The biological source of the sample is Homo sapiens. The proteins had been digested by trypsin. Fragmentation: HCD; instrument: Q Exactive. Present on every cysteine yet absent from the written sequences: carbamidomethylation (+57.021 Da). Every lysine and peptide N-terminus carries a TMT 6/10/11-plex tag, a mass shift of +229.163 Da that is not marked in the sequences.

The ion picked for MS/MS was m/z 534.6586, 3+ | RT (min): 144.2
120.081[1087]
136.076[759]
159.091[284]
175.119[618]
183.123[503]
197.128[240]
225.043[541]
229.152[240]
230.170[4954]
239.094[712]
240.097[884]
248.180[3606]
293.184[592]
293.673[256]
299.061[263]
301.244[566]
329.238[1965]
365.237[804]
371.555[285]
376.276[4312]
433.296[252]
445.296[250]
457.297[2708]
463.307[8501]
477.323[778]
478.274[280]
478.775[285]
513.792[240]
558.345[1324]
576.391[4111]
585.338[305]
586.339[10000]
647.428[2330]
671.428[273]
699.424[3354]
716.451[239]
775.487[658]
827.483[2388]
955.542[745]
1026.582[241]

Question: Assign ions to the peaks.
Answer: 376.276 (y1+), 463.307 (y2+), 576.391 (y3+), 647.428 (y4+), 775.487 (y5+), 329.238 (b1+), 457.297 (b2+), 586.339 (b3+), 699.424 (b4+), 827.483 (b5+), 955.542 (b6+), 1026.582 (b7+), 445.296 (y2-H2O+), 301.244 (a1+), 558.345 (a3+), 671.428 (a4+), 230.170 (whole tag)

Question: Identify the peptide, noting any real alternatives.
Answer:
  VQELQQAISK (secure, 99%)